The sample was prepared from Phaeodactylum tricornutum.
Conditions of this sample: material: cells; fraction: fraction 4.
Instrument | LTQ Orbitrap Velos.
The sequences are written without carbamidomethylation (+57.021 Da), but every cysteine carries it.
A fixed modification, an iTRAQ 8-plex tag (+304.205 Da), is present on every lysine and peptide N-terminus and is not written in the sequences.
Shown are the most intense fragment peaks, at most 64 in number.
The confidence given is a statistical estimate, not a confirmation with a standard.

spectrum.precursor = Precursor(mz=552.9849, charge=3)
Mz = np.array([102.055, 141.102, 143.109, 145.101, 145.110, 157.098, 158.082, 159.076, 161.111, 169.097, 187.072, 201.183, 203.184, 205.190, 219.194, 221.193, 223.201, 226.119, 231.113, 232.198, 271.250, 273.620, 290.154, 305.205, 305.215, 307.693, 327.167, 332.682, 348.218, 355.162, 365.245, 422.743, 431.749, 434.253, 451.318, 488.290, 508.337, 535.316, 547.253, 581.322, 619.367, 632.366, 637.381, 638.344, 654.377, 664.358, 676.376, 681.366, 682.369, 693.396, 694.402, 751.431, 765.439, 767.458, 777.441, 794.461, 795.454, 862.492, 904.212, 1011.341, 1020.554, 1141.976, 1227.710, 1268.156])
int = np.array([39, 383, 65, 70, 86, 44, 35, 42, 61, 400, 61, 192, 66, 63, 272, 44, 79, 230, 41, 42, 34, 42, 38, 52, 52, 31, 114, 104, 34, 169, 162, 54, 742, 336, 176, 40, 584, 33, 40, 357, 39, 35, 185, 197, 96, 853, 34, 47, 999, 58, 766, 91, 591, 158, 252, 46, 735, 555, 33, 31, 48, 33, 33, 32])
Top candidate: EFTLPAGEGK
Probability correct: 99%
Alternatives: n/a
Modified residues: only the fixed ones
Formula: C61[13C]14H121N17[15N]2O22
Monoisotopic mass: 1655.9344 Da
Mass error: -0.9 ppm
Share of listed intensity explained: 78%
Backbone bonds with an ion: 9 of 9
Precursor neutral mass: 1655.933 Da
Residues the ladder does not order: none
Assigned peaks: imm. E 102.06, PA-28 internal 141.10, GE-28 internal 159.08, PA internal 169.10, GE internal 187.07, PAG internal 226.12, whole tag 305.22, PAGE internal 355.16, y6-18^2+ 422.74, y6^2+ 431.75, b1 434.25, y1 451.32, y7^2+ 488.29, y2 508.34, b2 581.32, y3-18 619.37, y3 637.38, a3 654.38, b3-18 664.36, b3 682.37, y4 694.40, y5 765.44, a4 767.46, b4-18 777.44, b4 795.45, y6 862.49